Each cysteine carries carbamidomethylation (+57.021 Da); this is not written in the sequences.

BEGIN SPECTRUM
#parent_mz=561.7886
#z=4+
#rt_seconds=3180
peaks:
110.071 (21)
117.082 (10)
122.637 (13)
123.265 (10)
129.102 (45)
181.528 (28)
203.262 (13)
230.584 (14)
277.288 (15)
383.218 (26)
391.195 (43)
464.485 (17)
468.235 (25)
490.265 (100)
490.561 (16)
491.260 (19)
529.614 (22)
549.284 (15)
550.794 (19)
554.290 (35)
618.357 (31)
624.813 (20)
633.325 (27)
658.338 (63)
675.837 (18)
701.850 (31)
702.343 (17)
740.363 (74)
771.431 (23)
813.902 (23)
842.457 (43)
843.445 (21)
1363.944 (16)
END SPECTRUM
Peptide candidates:
#1 RCILDLAHQWGEFKVSER - 0.99
Modified residues: only the fixed ones
Formula: C99H154N30O28S
Explained intensity: 68%
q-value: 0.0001
Species: Homo sapiens
Marked peaks:
ion	m/z
imm H	110.07
y6++	383.22
y3	391.20
y11+++	468.24
y4	490.27
y13+++	529.61
b9++	554.29
y5	618.36
y10-NH3++	624.81
y10++	633.33
b5	658.34
b11++	675.84
y11++	701.85
b12++	740.36
b6	771.43
b13++	813.90
b7	842.46

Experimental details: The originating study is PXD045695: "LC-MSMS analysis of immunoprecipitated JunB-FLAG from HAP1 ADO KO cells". Species sampled: Homo sapiens. Experimental condition: strain: HAP1; material: cells; genotype: ADO knockout, transfected with JUNB-FLAG plasmid; health: chronic myelogenous leukemia derived cell line; treatment: non-targeting control siRNA; dose: 25 nM siRNA; medium: IMDM; extract: JUNB-FLAG immunoprecipitation (Flag-Trap), Arg-C digest. The peptide ions were fragmented by HCD; the mass spectrometer was Orbitrap Eclipse.